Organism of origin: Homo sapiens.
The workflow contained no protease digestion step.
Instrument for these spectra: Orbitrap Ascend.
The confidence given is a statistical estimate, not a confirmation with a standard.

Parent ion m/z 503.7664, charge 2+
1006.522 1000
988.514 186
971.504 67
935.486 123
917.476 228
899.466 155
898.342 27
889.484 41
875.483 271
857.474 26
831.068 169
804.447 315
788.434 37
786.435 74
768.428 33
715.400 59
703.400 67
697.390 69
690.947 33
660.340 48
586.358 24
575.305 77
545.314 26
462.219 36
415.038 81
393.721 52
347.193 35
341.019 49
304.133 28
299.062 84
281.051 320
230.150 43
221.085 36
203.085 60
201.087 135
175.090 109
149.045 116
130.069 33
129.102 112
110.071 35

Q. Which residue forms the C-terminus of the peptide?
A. A, alanine.

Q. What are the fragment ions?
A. 347.193 y3; 462.219 y4; 575.305 y5; 703.400 y6; 804.447 y7; 875.483 y8; 203.085 b2; 304.133 b3; 545.314 b5; 660.340 b6; 788.434 b7; 917.476 b8; 201.087 y2-18; 786.435 y7-18; 393.721 y7-18^2; 857.474 y8-18; 899.466 b8-18; 175.090 a2; 889.484 a8; 1006.522 precursor

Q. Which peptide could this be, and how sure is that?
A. {"MATKIDKEA": "high, 99%"}

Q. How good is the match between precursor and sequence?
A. Referenced to the computed m/z of 503.7655, the error is +1.8 ppm.

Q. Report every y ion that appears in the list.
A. y3, y4, y5, y6, y7 and y8.

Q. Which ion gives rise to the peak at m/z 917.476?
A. The identity of the m/z 917.476 peak is b8: the first 8 residues (MATKIDKE), charge 1+.

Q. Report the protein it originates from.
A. Coactosin-like protein (COTL1, Q14019), residues 1 to 9.